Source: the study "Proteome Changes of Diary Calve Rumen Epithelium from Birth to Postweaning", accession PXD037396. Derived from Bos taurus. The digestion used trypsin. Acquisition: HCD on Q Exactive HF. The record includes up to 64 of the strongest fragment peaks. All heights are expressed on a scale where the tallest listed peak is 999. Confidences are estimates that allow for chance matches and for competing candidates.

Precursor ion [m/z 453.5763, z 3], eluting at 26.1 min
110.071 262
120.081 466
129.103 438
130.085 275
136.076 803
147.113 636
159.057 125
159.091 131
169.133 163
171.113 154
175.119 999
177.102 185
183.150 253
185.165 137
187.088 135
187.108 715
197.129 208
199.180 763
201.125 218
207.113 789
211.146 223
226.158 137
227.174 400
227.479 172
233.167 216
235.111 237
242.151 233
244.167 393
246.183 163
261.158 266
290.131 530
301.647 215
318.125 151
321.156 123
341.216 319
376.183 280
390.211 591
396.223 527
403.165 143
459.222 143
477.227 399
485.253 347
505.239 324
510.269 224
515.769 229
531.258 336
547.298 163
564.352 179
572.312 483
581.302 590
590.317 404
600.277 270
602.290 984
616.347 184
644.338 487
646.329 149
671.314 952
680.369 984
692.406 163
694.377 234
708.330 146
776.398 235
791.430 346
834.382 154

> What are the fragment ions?
ion	m/z
y1 +R	175.119
y4 +GTG	390.211
y5 +D	505.239
y6 +P	602.290
y6(2+)	301.647
b4	531.258
b5 +I	644.338
b8(2+) +LPD	485.253
a5	616.347

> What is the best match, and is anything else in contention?
KLEC[+57.0215]ILPDGTGR (high, 99%)